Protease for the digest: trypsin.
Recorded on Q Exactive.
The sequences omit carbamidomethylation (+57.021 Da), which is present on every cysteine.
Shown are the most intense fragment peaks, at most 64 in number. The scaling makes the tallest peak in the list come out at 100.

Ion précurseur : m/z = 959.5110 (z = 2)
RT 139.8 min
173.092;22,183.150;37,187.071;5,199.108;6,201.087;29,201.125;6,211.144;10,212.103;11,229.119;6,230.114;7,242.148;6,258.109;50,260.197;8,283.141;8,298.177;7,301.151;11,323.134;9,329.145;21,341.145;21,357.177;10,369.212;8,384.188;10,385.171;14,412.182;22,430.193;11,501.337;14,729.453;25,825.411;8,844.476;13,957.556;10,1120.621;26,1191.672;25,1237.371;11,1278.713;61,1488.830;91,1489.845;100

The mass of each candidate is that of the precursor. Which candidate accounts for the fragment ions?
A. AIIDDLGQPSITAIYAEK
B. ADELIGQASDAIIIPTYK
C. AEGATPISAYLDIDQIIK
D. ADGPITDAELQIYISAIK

The answer is AEGATPISAYLDIDQIIK, option C. Matches among the b and y ions: 0 for A, 4 for B, 13 for C and 3 for D.

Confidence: 99%
Labelled peaks: 173.092 = a2+ | 183.150 = int PI-CO | 187.071 = int EG | 199.108 = int TP | 201.087 = b2+ | 201.125 = int IS | 211.144 = int PI | 229.119 = int LD | 230.114 = a3+ | 242.148 = int QI | 258.109 = b3+ | 260.197 = y2+ | 298.177 = int PIS | 301.151 = a4+ | 329.145 = b4+ | 357.177 = int IDQ | 369.212 = int PISA | 412.182 = b5-H2O+ | 430.193 = b5+ | 501.337 = y4+ | 729.453 = y6+ | 844.476 = y7+ | 957.556 = y8+ | 1120.621 = y9+ | 1191.672 = y10+ | 1278.713 = y11+ | 1488.830 = y13+ | 1489.845 = y13+ isotope